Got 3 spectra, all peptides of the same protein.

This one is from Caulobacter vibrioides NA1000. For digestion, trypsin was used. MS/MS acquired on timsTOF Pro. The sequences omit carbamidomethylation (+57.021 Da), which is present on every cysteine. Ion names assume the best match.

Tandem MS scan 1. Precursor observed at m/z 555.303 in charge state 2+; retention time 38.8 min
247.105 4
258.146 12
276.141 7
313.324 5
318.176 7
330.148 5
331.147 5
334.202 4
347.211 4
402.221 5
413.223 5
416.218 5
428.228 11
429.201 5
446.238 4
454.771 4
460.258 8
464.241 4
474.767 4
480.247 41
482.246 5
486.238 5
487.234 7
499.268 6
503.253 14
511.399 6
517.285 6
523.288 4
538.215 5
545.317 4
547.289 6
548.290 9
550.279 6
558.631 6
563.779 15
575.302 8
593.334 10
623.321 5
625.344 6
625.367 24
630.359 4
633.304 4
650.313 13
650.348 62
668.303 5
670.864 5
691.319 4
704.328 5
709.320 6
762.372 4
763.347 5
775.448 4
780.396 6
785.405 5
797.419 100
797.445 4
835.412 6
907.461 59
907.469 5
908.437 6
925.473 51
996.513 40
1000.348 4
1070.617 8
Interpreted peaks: y2-H2O = 258.146, QFGL internal = 446.238, b4 = 460.258, y4 = 480.247, b5-H2O = 499.268, b5 = 517.285, y5 = 593.334, b6 = 630.359, y6 = 650.348, y7-NH3 = 780.396, y7 = 797.419, y8-H2O = 907.469, y8-NH3 = 908.437, y8 = 925.473, y9 = 996.513
Peptide call: LAQFGLGFEK
Confidence: confident
Alternatives: -

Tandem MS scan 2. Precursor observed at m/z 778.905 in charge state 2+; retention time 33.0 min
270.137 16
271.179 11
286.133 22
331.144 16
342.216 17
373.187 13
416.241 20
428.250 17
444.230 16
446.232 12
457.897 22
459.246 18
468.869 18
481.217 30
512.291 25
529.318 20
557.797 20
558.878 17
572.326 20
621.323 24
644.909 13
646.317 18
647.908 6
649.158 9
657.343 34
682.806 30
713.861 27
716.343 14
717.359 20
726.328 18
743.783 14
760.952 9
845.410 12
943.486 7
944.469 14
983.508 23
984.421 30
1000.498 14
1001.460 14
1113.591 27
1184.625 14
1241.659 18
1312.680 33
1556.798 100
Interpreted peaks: b4 = 373.187, b5 = 444.230, y3 = 459.246, y12^2+ = 621.323, y6 = 716.343, y8 = 943.486, y9 = 1000.498, y10 = 1113.591, y11 = 1184.625, y12 = 1241.659, y13 = 1312.680, precursor = 1556.798
Peptide call: MIAGALGVQAGEFHR
Confidence: confident
Alternatives: -

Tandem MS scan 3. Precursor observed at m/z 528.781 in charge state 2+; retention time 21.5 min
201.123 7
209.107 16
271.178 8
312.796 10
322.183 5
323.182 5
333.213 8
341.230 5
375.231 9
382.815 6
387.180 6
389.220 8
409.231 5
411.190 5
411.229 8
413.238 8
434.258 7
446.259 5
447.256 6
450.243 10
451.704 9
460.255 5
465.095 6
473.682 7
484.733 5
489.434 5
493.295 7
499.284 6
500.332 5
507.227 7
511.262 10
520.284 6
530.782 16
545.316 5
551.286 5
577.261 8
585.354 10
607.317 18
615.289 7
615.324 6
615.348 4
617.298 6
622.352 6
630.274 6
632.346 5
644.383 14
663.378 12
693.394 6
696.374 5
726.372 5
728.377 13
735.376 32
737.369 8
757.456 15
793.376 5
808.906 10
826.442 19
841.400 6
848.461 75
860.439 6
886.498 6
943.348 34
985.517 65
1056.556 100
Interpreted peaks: b3 = 322.183, b4 = 450.243, LQAF internal = 460.255, y5 = 607.317, y6 = 735.376, y7 = 848.461, y8 = 985.517, precursor = 1056.556
Peptide call: AHLQAFVDR
Confidence: confident
Alternatives: -

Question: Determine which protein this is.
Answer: ABC transporter ATP-binding protein (CCNA_01769, A0A0H3C913).

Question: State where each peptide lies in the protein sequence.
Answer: AHLQAFVDR (253-261), MIAGALGVQAGEFHR (355-369), LAQFGLGFEK (412-421).

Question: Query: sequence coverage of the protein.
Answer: Sequence coverage: 34/621 residues, 5%.